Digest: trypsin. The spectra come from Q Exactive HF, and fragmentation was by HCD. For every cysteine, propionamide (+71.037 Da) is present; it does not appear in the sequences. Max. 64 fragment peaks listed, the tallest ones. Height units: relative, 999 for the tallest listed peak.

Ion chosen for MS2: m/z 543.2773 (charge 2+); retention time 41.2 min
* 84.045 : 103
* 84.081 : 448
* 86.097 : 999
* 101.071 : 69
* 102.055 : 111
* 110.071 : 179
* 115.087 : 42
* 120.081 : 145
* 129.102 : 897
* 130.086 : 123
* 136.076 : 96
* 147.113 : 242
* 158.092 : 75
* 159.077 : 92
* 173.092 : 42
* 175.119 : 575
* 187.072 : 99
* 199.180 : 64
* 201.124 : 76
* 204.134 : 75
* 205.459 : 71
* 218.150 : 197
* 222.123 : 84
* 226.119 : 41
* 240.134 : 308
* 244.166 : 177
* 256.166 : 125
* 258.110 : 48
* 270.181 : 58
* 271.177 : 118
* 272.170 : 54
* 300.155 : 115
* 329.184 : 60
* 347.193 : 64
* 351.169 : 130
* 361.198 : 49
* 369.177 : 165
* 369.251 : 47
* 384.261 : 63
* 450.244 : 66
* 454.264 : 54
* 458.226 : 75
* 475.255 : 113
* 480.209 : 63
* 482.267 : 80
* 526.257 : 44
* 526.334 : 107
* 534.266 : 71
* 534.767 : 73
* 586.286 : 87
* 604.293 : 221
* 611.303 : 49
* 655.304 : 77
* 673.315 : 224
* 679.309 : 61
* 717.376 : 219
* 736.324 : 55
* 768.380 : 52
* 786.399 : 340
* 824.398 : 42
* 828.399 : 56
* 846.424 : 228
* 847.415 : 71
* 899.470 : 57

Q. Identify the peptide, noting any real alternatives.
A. [Gln->pyro-Glu]-QKELEQEAK
Reliability: confident, 99%

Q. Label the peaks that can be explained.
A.
ion	m/z
a1	84.045
Imm-K-NH3	84.081
Imm-L/I	86.097
Imm-Q	101.071
Imm-E	102.055
y1-H2O	129.102
y1-NH3	130.086
y1	147.113
y2-NH3	201.124
y2	218.150
b2-H2O	222.123
b2	240.134
internal-EQ	258.110
y3-H2O	329.184
y3	347.193
b3-H2O	351.169
b3	369.177
a4	454.264
y4-NH3	458.226
y4	475.255
b4	482.267
p-H2O²⁺	534.266
p-NH3²⁺	534.767
y5-H2O	586.286
y5	604.293
b5	611.303
y6	717.376
y7-H2O	828.399
y7	846.424

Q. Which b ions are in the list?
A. b2, b3, b4 and b5.